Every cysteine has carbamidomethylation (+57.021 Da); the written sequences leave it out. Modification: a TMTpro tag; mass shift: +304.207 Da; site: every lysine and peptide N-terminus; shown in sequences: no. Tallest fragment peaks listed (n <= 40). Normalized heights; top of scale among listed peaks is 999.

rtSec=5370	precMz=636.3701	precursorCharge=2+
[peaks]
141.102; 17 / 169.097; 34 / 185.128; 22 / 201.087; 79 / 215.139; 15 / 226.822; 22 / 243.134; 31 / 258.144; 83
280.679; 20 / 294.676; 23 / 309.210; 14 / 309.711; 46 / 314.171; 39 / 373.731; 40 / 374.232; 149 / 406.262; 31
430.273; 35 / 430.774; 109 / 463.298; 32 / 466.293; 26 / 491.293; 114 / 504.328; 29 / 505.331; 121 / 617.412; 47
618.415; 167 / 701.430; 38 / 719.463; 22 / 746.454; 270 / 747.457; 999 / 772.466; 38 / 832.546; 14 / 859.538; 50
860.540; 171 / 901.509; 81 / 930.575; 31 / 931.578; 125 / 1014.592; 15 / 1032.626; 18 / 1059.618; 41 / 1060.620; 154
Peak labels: 258.144 y3 | 491.293 b1 | 701.430 b3 | 772.466 b4 | 901.509 b5 | 1014.592 b6 | 463.298 a1
Candidates, best first: {"WPLAELPAA": "90%"}
Chemical formula: C55[13C]7H95N11[15N]2O15 | Theoretical neutral mass: 1270.7246 Da | Share of listed intensity explained: 12% | Backbone bonds with an ion: 5 of 8 | Stretches of unproven order: P2-L3, P7-A9

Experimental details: Protein digestion was performed with trypsin. The data come from Orbitrap Fusion Lumos.